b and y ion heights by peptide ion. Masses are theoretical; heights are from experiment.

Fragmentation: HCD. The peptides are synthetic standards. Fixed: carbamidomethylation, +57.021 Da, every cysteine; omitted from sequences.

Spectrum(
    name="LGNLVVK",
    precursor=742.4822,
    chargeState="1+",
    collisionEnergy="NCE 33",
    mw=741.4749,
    moz=[147.113,171.113,246.181,285.156,345.250,398.240,458.334,497.308,572.377,596.377,629.398],
    RelativeIntensity=[11.0,2.0,21.0,100.0,25.0,65.0,9.0,40.0,4.0,9.0,6.0],
    label=["y1","b2","y2","b3","y3","b4","y4","b5","y5","b6","y6"]
)

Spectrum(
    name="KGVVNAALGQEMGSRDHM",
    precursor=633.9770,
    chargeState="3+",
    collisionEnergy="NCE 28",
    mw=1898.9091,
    moz=[150.058,285.192,287.117,320.692,377.235,384.261,417.173,481.695,534.296,569.341,574.235,630.777,640.378,645.277,666.295,701.814,702.299,753.462,758.835,807.407,808.369,810.483,833.339,857.904,875.936,886.414,938.542,962.382,1067.584,1147.462],
    RelativeIntensity=[18.2,9.1,9.1,9.1,9.1,18.2,27.3,18.2,18.2,18.2,36.4,9.1,72.7,18.2,18.2,27.3,100.0,63.6,27.3,45.5,36.4,27.3,81.8,18.2,27.3,81.8,27.3,54.5,18.2,36.4],
    label=["y1","b3","y2","b7(2+)","b8(2+)","b4","y7(2+)","y8(2+)","b11(2+)","b6","y10(2+)","y11(2+)","b7","y5","y12(2+)","y13(2+)","y6","b8","y14(2+)","b16(2+)","y15(2+)","b9","y7","y16(2+)","b17(2+)","y17(2+)","b10","y8","b11","y10"]
)

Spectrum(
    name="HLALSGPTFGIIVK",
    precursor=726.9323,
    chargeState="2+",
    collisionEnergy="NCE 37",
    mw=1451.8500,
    moz=[147.113,246.181,251.150,322.187,359.265,389.216,435.271,472.349,491.261,522.303,529.371,579.325,676.439,777.425,874.540,924.494,931.561,981.515,1018.593,1094.599,1131.677,1202.714,1207.683,1315.798],
    RelativeIntensity=[32.0,23.0,100.0,28.0,11.0,2.0,13.0,4.0,7.0,6.0,14.0,10.0,6.0,9.0,7.0,3.0,9.0,35.0,13.0,17.0,6.0,17.0,4.0,3.0],
    label=["y1","y2","b2","b3","y3","b8(2+)","b4","y4","b10(2+)","b5","y5","b6","y6","b8","y8","b9","y9","b10","y10","b11","y11","y12","b12","y13"]
)

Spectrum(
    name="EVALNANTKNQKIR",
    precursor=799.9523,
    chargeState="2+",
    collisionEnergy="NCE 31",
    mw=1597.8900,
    moz=[175.119,229.118,288.203,300.155,413.239,416.298,501.296,527.282,536.815,544.357,593.836,598.320,650.378,658.399,685.897,735.431,786.494,887.542,1001.585,1072.622,1186.665,1299.749,1370.786],
    RelativeIntensity=[34.5,34.5,13.8,79.3,10.3,10.3,6.9,3.4,17.2,6.9,44.8,6.9,55.2,27.6,100.0,17.2,24.1,24.1,55.2,51.7,89.6,17.2,17.2],
    label=["y1","b2","y2","b3","b4","y3","y8(2+)","b5","y9(2+)","y4","y10(2+)","b6","y11(2+)","y5","y12(2+)","y13(2+)","y6","y7","y8","y9","y10","y11","y12"]
)

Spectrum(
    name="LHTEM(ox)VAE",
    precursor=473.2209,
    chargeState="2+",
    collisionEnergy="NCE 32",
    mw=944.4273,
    moz=[148.060,219.098,251.150,314.642,352.198,481.241,628.276,727.344],
    RelativeIntensity=[73.0,37.0,22.0,48.0,9.0,31.0,100.0,56.0],
    label=["y1","y2","b2","b5(2+)","b3","b4","b5","b6"]
)

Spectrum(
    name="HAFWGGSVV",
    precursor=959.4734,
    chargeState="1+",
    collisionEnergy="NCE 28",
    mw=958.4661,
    moz=[209.103,356.172,418.230,542.251,599.273,604.309,656.294,743.326,751.377,842.394],
    RelativeIntensity=[70.0,100.0,16.0,52.0,40.0,33.0,35.0,64.0,34.0,76.0],
    label=["b2","b3","y5","b4","b5","y6","b6","b7","y7","b8"]
)

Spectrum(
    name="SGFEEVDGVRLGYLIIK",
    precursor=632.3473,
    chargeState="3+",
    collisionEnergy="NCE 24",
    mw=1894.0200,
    moz=[145.061,147.113,260.197,292.129,421.172,488.321,550.214,566.366,623.880,649.283,673.414,706.450,737.935,764.310,802.456,875.991,904.501],
    RelativeIntensity=[6.0,2.0,2.0,17.0,9.0,3.0,5.0,14.0,23.0,2.0,34.0,1.0,72.0,1.0,100.0,23.0,10.0],
    label=["b2","y1","y2","b3","b4","y8(2+)","b5","y10(2+)","y11(2+)","b6","y12(2+)","y6","y13(2+)","b7","y14(2+)","y15(2+)","y16(2+)"]
)

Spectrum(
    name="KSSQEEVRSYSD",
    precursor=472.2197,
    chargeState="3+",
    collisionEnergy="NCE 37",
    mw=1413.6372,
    moz=[134.045,216.134,221.077,303.166,431.225,472.743,516.259,560.267,597.791,627.273,641.307,689.310,726.342,788.378,855.384,984.427],
    RelativeIntensity=[100.0,11.0,36.0,6.0,8.0,19.0,17.0,12.0,9.0,16.0,4.0,7.0,23.0,5.0,10.0,2.0],
    label=["y1","b2","y2","b3","b4","b8(2+)","b9(2+)","b5","b10(2+)","y5","b11(2+)","b6","y6","b7","y7","y8"]
)

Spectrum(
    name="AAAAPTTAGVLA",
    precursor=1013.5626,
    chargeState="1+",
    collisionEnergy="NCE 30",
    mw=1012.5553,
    moz=[214.119,285.156,382.208,483.256,531.314,584.304,655.341,712.362,729.414,811.431],
    RelativeIntensity=[34.0,47.0,25.0,23.0,16.0,58.0,33.0,73.0,100.0,79.0],
    label=["b3","b4","b5","b6","y6","b7","b8","b9","y8","b10"]
)

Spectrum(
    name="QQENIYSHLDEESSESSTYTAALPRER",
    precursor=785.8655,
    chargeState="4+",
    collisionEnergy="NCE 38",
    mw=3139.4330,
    moz=[175.119,257.124,304.162,406.741,457.264,523.262,538.796,557.315,589.320,595.287,632.836,670.399,676.352,740.873,760.024,784.389,827.905,892.427,913.521,956.948,1014.461,1071.003],
    RelativeIntensity=[100.0,10.0,13.0,8.0,23.0,17.0,27.0,35.0,22.0,30.0,25.0,9.0,74.0,17.0,8.0,36.0,60.0,35.0,17.0,38.0,70.0,42.0],
    label=["y1","b2","y2","y7(2+)","y8(2+)","y14(3+)","y9(2+)","y4","y10(2+)","y16(3+)","y11(2+)","y5","y12(2+)","y13(2+)","y20(3+)","y14(2+)","y15(2+)","y16(2+)","y8","y17(2+)","y18(2+)","y19(2+)"]
)

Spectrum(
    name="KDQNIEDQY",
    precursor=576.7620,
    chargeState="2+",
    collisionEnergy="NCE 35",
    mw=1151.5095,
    moz=[182.081,244.129,300.161,310.140,364.682,372.188,422.196,425.167,486.231,599.315,728.357,843.384,971.443],
    RelativeIntensity=[100.0,14.0,2.0,11.0,3.0,17.0,2.0,3.0,25.0,61.0,35.0,34.0,13.0],
    label=["y1","b2","b5(2+)","y2","b6(2+)","b3","b7(2+)","y3","b4","b5","b6","b7","b8"]
)

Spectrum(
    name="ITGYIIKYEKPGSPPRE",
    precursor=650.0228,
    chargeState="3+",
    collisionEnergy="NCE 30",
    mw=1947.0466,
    moz=[215.139,272.160,370.190,434.238,435.224,498.267,498.759,548.308,580.291,585.299,642.321,644.338,700.880,739.373,757.422,838.954,867.468,917.989,1081.593,1159.574,1209.688],
    RelativeIntensity=[59.0,7.0,72.0,7.0,17.0,17.0,7.0,8.0,9.0,9.0,19.0,55.0,44.0,79.0,38.0,13.0,100.0,80.0,9.0,14.0,7.0],
    label=["b2","b3","y7(2+)","y8(2+)","b4","y4","y9(2+)","b5","y10(2+)","y5","y6","y11(2+)","y12(2+)","y7","y13(2+)","y14(2+)","y8","y16(2+)","b9","y10","b10"]
)